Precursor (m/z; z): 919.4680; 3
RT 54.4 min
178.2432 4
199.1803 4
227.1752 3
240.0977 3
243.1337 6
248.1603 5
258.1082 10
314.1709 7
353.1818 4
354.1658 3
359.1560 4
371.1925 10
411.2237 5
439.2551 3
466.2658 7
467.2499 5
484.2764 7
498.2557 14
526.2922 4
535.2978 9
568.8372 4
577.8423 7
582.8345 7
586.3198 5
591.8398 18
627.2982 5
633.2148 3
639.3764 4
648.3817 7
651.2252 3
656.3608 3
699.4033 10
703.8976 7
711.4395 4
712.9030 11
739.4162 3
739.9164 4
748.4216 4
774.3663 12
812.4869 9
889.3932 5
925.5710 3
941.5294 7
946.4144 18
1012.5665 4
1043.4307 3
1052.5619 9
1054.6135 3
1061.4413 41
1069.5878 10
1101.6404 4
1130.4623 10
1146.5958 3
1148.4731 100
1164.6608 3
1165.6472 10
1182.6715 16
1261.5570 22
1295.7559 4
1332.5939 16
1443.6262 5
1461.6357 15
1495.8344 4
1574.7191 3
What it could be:
1. QEIIKVTEQLIEAISN(+0.98)GDFESYTK [0.99]
Calculated mass: 2755.3804 Da
Mass error: +0.7 ppm
From protein: Calcium/calmodulin-dependent protein kinase type II subunit alpha (CAMK2A, Q9UQM7)
Position in protein: 348-371
Organism: Homo sapiens
Neutral mass: 2755.382 Da
Assigned peaks:
1148.4731  y10
1061.4413  y9
1261.5570  y11
591.8398  b10 2+
946.4144  y8
1332.5939  y12
1182.6715  b10
1461.6357  y13
498.2557  y4
774.3663  y6
712.9030  b12 2+
258.1082  b2
1165.6472  b10-NH3
1069.5878  b9
371.1925  b3
1130.4623  y10-H2O
812.4869  b7
1052.5619  b9-NH3
535.2978  b9 2+
582.8345  b10-H2O 2+
484.2764  b4
466.2658  b4-H2O
648.3817  b11 2+
941.5294  b8
314.1709  IEA internal
703.8976  b12-H2O 2+
243.1337  EI internal
889.3932  y7
248.1603  y2
411.2237  y3
627.2982  y5
1443.6262  y13-H2O
467.2499  b4-NH3
711.4395  b6
353.1818  b3-H2O
526.2922  b9-H2O 2+
739.9164  b13-H2O 2+ isotope
748.4216  b13 2+
199.1803  II-CO internal
1495.8344  b13
639.3764  b11-H2O 2+
1295.7559  b11
359.1560  TEQ internal
739.4162  b13-H2O 2+
227.1752  II internal
354.1658  b3-NH3
1164.6608  b10-H2O
240.0977  b2-H2O
1043.4307  y9-H2O
1574.7191  y14

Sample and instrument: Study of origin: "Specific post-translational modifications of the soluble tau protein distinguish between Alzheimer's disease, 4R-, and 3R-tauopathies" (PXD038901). Species sampled: Homo sapiens. Experimental condition: material: post mortem brain cortex. Enzyme used for proteolysis: trypsin. MS instrument: Orbitrap Fusion Lumos | fragmentation: HCD.